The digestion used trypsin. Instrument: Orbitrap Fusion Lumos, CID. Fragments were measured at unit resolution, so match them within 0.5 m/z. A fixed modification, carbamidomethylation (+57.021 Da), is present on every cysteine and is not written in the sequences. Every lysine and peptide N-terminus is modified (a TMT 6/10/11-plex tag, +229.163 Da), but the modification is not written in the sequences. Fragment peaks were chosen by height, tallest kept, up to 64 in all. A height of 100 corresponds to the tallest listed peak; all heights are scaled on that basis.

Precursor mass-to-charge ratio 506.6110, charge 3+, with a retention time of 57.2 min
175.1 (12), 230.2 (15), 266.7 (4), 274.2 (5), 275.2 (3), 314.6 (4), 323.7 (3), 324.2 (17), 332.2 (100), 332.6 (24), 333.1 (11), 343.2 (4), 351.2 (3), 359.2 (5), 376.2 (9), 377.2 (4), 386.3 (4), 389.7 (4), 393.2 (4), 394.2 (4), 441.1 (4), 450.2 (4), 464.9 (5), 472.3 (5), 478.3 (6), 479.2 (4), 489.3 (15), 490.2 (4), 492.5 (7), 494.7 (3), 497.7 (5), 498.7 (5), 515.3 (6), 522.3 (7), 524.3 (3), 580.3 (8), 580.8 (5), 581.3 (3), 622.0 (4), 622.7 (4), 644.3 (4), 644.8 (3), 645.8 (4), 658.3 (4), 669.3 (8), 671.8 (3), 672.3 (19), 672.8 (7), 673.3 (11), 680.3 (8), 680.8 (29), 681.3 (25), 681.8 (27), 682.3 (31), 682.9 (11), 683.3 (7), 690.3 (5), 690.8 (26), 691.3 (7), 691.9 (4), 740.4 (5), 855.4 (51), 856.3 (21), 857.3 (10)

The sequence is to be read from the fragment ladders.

The precursor at m/z 506.6110 with charge 3+ has a neutral mass of 1516.811 Da.

In the b series, reading runs from the N-terminus and begins at a proton (1.007):
b1 359.2: +358.2 = E with the terminal +229.16
b2 522.3: +163.1 = Y
b3 669.3: +147.0 = F
b4 740.4: +71.1 = A
b5 855.4: +115.0 = D
Last b ion to whole peptide (MH+, less water): 644.4 = an unassigned stretch

Reading, N- to C-terminus: EYFAD<gap 644.4> (unresolved stretches are given as masses).

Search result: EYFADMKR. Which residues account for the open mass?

The gap of 644.4 is MK(tmt)R, calculated 644.399.
The whole peptide comes to 1516.811 Da, against 1516.811 measured.

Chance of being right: 0.99
Matched peaks: 175.1 (y1) | 332.2 (y3++) | 359.2 (b1) | 389.7 (y4++) | 522.3 (b2) | 580.3 (y7++) | 669.3 (b3) | 672.3 (b7++) | 740.4 (b4) | 855.4 (b5) | 856.3 (b5 isotope)